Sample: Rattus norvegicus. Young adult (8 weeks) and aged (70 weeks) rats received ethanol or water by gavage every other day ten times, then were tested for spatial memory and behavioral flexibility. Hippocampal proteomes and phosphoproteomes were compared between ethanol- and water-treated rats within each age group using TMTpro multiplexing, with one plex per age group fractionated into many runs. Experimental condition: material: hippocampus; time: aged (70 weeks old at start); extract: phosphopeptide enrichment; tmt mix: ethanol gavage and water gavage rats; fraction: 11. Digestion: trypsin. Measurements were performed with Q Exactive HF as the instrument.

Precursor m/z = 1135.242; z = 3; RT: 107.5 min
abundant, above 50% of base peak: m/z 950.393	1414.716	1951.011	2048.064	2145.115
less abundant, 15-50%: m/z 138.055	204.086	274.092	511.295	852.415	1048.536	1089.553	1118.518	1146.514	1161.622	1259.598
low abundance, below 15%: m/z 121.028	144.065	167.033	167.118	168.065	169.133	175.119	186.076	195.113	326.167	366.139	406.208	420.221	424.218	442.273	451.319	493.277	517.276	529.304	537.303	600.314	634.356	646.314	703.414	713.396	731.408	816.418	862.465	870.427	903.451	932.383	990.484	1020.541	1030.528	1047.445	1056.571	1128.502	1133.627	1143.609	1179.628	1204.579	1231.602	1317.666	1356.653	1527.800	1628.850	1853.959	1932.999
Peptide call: [+304.2071]-HS[+79.9663]PEDPVLPPPPQTLPLDVSSGLPESGTR, almost certain
Modified residues: a TMTpro tag on the N-terminus and phosphorylation on S2 | Molecular formula: C141[13C]7H237N36[15N]2O51P | Calculated monoisotopic mass: 3402.7033 Da | Species: Rattus norvegicus | Neutral mass: 3402.704 Da
What each peak is:
175.12  y(1)
420.22  y(4)
646.31  y(6)
816.42  y(8)
903.45  y(9)
990.48  y(10)
1089.55  y(11)
1204.58  y(12)
1317.67  y(13)
1414.72  y(14)
1527.80  y(15)
1628.85  y(16)
1853.96  y(18)
1951.01  y(19)
2048.06  y(20)
2145.12  y(21)
442.27  b(1)
950.39  b(5)
1047.45  b(6)
1146.51  b(7)
1259.60  b(8)
1356.65  b(9)
1933.00  y(19)-H2O
511.30  b(2)-H3PO4
852.42  b(5)-H3PO4
932.38  b(5)-H2O
1048.54  b(7)-H3PO4
1128.50  b(7)-H2O
1161.62  b(8)-H3PO4
1118.52  a(7)
1231.60  a(8)
167.12  internal PP-CO
195.11  internal PP
424.22  internal PPQT
517.28  internal PPPPQ
537.30  internal PPQTL
634.36  internal PPPQTL